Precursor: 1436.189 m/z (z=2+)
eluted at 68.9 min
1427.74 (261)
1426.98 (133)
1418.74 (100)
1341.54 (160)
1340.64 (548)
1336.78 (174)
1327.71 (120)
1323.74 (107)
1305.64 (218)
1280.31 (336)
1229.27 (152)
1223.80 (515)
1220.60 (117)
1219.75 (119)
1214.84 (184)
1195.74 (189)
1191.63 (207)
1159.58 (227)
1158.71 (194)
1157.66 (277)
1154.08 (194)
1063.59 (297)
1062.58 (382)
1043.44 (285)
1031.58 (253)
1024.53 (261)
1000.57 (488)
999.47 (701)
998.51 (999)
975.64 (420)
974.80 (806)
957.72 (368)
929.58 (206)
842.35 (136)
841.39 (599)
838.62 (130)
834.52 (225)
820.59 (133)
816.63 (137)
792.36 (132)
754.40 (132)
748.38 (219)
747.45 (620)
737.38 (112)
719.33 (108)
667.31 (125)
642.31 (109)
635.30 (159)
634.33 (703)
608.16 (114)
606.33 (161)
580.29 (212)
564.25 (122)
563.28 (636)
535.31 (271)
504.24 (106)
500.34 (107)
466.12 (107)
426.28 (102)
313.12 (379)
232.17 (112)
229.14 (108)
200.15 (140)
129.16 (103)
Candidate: AQLLHALSLDEGGPEPSLSDSSSGGSFGR
ID confidence: confident
Elemental formula: C121H191N35O46
Calculated monoisotopic mass: 2870.3682 Da
Intensity explained: 52%
Bond coverage: 18 of 28
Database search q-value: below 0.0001
From protein: NEDD4-binding protein 3 (N4bp3, Q8C7U1)
Organism: Mus musculus
Explained peaks: [(232.17, "y2 +GR"), (466.12, "y4 +SF"), (580.29, "y6 +GG"), (667.31, "y7 +S"), (754.40, "y8 +S"), (841.39, "y9 +S"), (1043.44, "y11 +SD"), (1340.64, "y14 +PSL"), (1223.80, "y25^2+"), (1280.31, "y26^2+ +L"), (1336.78, "y27^2+ +L"), (200.15, "b2 +AQ"), (313.12, "b3 +L"), (426.28, "b4 +L"), (563.28, "b5 +H"), (634.33, "b6 +A"), (747.45, "b7 +L"), (834.52, "b8 +S"), (1062.58, "b10 +LD"), (1191.63, "b11 +E"), (1305.64, "b13 +GG"), (737.38, "y8-NH3"), (929.58, "b9-H2O"), (535.31, "a5"), (606.33, "a6"), (564.25, "b5 13C"), (635.30, "b6 13C"), (748.38, "b7 13C"), (842.35, "y9 13C"), (1063.59, "b10 13C"), (1341.54, "y14 13C")]

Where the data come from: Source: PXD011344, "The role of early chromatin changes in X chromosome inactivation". Species of origin: Mus musculus. The sample was digested using trypsin. The fragmentation method was HCD, and the measurements were made on Orbitrap Fusion. Fragment m/z values are accurate only to about 0.5.